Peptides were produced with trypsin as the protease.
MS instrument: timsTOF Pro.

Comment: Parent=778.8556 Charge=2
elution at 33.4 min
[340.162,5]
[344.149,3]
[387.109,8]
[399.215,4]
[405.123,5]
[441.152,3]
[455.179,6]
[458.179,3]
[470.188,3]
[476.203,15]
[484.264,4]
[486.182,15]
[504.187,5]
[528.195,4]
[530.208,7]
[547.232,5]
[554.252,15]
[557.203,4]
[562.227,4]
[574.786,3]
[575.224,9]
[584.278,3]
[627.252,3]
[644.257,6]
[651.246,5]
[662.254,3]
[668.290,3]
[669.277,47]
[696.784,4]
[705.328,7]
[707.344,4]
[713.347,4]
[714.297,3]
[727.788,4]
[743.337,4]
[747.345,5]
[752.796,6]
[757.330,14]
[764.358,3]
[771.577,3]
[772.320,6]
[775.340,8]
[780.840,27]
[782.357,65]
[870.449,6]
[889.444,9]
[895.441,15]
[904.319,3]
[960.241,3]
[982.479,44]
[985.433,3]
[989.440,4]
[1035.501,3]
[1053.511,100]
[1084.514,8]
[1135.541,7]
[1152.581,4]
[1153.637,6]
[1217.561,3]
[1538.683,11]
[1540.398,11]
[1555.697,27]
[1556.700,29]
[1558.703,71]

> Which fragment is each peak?
y3 340.162 | y4 455.179 | y5 554.252 | y6 669.277 | y7 782.357 | y8 895.441 | y9 982.479 | y10 1053.511 | y11 1152.581 | b4 405.123 | b5 504.187 | b6 575.224 | b7 662.254 | b8 775.340 | b12 1217.561 | y7-H2O 764.358 | y10-H2O 1035.501 | b4-H2O 387.109 | b5-H2O 486.182 | b7-H2O 644.257 | b8-H2O 757.330 | b10-H2O 985.433 | b11-H2O 1084.514 | a6 547.232 | a8 747.345 | parent 1556.700

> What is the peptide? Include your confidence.
SDDSVASLIDVDSPH
How sure: 99%
Other possibilities: none